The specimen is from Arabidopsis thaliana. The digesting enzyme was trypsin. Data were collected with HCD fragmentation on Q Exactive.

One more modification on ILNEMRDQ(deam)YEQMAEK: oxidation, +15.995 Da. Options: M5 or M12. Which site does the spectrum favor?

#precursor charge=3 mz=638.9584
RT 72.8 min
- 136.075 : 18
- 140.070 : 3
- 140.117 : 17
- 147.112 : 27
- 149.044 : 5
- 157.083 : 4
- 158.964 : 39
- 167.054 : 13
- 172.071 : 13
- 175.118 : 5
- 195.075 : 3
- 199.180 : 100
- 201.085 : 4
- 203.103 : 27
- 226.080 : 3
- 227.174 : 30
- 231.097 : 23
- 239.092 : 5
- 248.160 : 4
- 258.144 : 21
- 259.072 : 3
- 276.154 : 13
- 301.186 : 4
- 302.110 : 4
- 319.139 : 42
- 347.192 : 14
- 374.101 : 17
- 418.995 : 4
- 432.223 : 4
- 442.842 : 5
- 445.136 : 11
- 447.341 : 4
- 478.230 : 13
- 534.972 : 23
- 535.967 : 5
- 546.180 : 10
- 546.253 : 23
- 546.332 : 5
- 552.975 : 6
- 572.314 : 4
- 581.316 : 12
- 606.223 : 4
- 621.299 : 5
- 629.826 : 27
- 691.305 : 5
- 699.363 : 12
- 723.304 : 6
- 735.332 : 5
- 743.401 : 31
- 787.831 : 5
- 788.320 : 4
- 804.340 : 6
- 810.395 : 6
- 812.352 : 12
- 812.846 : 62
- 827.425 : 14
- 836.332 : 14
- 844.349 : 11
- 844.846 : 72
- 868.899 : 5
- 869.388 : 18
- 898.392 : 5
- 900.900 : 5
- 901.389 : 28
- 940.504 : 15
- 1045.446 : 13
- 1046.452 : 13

The modification is assigned to M5: ILNEM(ox)RDQ(deam)YEQMAEK. Take y4 at 478.230, y6 at 735.332 and y7 at 898.392: this evidence fits M5 and not M12.

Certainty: high
Peaks accounted for:
m/z 136.08: imm Y
m/z 147.11: y1
m/z 199.18: a2
m/z 227.17: b2
m/z 258.14: y2-H2O
m/z 276.15: y2
m/z 347.19: y3
m/z 478.23: y4
m/z 691.31: y11-CH4SO^2
m/z 723.30: y11^2
m/z 735.33: y6
m/z 787.83: y12^2
m/z 812.85: y13-CH4SO^2
m/z 836.33: y13-NH3^2
m/z 844.85: y13^2
m/z 869.39: y14-CH4SO^2
m/z 898.39: y7
m/z 901.39: y14^2